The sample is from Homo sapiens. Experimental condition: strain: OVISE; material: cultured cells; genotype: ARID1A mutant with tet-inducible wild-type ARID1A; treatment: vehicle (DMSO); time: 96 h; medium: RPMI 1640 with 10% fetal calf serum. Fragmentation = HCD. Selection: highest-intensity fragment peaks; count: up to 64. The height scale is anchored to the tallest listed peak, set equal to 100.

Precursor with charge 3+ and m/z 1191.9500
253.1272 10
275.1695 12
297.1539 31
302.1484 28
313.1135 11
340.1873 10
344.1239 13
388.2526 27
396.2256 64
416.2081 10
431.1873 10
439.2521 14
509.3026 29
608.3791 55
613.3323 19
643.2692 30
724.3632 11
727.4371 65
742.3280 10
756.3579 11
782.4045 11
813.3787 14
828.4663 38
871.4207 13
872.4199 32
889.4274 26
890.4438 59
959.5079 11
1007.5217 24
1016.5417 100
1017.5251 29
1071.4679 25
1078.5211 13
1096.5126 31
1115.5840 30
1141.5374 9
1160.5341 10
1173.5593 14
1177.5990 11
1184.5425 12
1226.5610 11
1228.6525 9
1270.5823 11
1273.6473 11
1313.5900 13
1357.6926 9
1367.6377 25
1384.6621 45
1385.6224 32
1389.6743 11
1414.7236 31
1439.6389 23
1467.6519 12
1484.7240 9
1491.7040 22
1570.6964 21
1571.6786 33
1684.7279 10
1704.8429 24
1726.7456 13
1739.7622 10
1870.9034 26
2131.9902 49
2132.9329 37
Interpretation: IVPQAVPSSQPSVVGAGEPMDLGELVGMTPEIIQK, tentative
Assigned peaks: y9 (1016.5417), y6 (727.4371), b6 (608.3791), y7 (828.4663), int. PQA (297.1539), y13 (1414.7236), int. PMDLGE (643.2692), y10 (1115.5840), b5 (509.3026), y3 (388.2526), int. PMD (344.1239), y2 (275.1695), b13-NH3 (1273.6473), y8 (959.5079), int. PEI (340.1873)